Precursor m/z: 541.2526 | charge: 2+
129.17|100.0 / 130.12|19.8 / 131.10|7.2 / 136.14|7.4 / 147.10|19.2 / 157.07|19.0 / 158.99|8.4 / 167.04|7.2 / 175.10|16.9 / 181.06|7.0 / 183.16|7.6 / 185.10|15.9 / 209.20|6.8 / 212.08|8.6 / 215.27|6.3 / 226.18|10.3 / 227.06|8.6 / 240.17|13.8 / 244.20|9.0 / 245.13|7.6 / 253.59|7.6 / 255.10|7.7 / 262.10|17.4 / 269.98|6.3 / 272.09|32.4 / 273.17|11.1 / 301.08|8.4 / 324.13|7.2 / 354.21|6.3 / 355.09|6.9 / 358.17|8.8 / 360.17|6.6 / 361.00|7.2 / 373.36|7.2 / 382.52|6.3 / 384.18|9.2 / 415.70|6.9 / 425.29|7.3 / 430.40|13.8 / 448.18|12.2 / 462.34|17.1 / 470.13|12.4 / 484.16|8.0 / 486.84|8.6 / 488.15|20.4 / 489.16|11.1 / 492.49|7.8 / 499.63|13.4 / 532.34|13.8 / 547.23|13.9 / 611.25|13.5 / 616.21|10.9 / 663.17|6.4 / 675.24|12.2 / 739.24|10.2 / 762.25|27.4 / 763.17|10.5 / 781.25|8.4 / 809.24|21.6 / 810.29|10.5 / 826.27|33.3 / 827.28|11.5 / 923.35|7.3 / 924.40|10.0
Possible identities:
1. ASPSQYM(+15.99)GPK (confident)
Monoisotopic mass: 1080.4910 Da | Precursor mass error: -0.3 ppm | Explained intensity: 40% | Bonds covered: 8 of 9 | Observed mass: 1080.491 Da | Residues whose order the peaks leave open: A1-S2
Annotation:
  129.17 y1-H2O
  136.14 Y immonium
  147.10 y1
  158.99 b2
  226.18 y2-H2O
  244.20 y2
  301.08 y3
  448.18 y4
  462.34 y8 2+
  532.34 parent-H2O 2+
  611.25 y5
  616.21 b6-H2O
  739.24 y6
  781.25 b7
  809.24 y7-NH3
  810.29 y7-NH3 iso1
  826.27 y7
  827.28 y7 iso1
  923.35 y8

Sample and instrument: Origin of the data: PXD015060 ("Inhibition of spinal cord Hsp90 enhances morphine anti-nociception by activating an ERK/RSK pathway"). The sample was prepared from Mus musculus. Experimental condition: material: spinal cord lysate; extract: SDS-PAGE gel slice, in-gel trypsin digest. Mass spectrometer used: Orbitrap Fusion Lumos. Fragment tolerance: 0.5 m/z.